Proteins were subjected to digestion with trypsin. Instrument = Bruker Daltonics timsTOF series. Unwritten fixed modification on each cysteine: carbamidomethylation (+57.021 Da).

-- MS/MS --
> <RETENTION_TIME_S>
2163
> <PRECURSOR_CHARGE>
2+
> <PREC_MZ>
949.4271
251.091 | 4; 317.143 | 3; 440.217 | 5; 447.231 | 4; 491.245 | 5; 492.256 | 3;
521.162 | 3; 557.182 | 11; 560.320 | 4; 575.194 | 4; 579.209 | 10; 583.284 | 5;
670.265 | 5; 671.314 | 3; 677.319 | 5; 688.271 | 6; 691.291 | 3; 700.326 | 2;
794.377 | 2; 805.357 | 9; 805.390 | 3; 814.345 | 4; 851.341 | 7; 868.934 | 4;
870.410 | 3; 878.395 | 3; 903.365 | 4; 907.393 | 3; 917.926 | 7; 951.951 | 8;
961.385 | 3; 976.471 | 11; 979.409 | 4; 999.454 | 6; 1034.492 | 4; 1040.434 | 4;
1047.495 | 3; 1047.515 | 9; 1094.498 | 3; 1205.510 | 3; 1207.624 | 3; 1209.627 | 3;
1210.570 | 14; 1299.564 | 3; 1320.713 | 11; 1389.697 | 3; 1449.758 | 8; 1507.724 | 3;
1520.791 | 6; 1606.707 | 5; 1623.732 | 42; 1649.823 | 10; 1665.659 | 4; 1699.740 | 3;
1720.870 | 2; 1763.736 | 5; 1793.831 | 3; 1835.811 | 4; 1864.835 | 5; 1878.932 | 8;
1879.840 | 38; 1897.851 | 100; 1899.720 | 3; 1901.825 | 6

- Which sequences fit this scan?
  ENSEDIYAGIEWKADSA
ID confidence: very high, 99%

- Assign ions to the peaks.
  y5 (491.25); y6 (677.32); y9 (976.47); y10 (1047.52); y11 (1210.57); b5 (575.19); b6 (688.27); b7 (851.34); b9 (979.41); b14 (1606.71); b5-H2O (557.18); b6-H2O (670.27); b9-H2O (961.39); p (1897.85)

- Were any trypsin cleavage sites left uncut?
  Cleavage did not occur after K13; the total is 1.

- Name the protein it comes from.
  Isocitrate dehydrogenase [NADP] (icd, P08200, Escherichia coli), residues 154 to 170.

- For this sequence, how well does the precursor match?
  Theoretical m/z 949.4262; mass error +1.0 ppm.

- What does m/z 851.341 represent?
  m/z 851.341 is labelled b7, which refers to the first 7 residues (ENSEDIY), charge 1+.